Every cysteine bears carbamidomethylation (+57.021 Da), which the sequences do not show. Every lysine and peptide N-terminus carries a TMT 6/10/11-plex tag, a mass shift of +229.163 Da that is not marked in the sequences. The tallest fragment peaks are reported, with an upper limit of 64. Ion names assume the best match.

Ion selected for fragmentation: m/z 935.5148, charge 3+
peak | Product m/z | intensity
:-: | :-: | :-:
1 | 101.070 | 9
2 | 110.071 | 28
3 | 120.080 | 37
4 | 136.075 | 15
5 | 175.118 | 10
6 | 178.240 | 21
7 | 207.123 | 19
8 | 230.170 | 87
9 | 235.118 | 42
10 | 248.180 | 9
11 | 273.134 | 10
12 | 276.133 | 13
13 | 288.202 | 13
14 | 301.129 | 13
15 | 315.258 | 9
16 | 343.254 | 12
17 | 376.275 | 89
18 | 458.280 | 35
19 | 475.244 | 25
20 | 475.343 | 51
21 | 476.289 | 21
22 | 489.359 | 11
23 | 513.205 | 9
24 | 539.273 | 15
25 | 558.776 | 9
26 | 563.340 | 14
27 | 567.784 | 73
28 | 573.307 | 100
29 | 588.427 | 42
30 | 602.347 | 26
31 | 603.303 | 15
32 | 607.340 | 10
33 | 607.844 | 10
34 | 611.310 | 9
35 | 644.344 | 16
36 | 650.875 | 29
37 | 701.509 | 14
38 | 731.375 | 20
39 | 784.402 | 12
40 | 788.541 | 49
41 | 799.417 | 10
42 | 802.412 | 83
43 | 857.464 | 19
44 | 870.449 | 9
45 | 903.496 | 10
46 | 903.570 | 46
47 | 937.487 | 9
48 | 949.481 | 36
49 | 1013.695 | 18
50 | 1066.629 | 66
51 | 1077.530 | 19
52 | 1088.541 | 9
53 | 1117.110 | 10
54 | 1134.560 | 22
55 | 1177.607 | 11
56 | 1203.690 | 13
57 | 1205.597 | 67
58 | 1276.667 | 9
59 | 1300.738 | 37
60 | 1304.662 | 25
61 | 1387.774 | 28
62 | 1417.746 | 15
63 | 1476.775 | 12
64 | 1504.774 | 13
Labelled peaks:
immonium Q 101.070
immonium H 110.071
immonium F 120.080
immonium Y 136.075
int PH-CO 207.123
tag ion 230.170
int PH 235.118
int HY-CO 273.134
int FQ 276.133
int HY 301.129
a1 315.258
b1 343.254
y1 376.275
b2 458.280
y2 475.343
int PHYD 513.205
b3 573.307
y3 588.427
y8 2+ 602.347
b4 644.344
y9 2+ 650.875
y4 701.509
b5 731.375
b6-H2O 784.402
y5 788.541
b6 802.412
y6 903.570
b7 949.481
y7 1066.629
b8 1077.530
b9 1134.560
a10 1177.607
y8 1203.690
b10 1205.597
a11 1276.667
y9 1300.738
b11 1304.662
y10 1387.774
b12 1417.746
b13 1504.774
Possible identities:
* LDN(deam)ASAFQGAVISPHYDSLLVK (prob. 0.99)
Mods: deamidation on N3; Chemical formula: C122[13C]8H204N28[15N]2O38; Monoisotopic mass: 2803.5162 Da; Mass error: +2.3 ppm; Backbone bonds with an ion: 21 of 21; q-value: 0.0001; Measured neutral mass: 2803.523 Da; Stretches of unproven order: none

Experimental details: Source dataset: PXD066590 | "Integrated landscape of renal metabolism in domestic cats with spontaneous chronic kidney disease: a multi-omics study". The origin of the sample is Felis catus. The sample: material: kidney cortex. Proteins were cut into peptides with trypsin. MS/MS acquired on Orbitrap Fusion Lumos.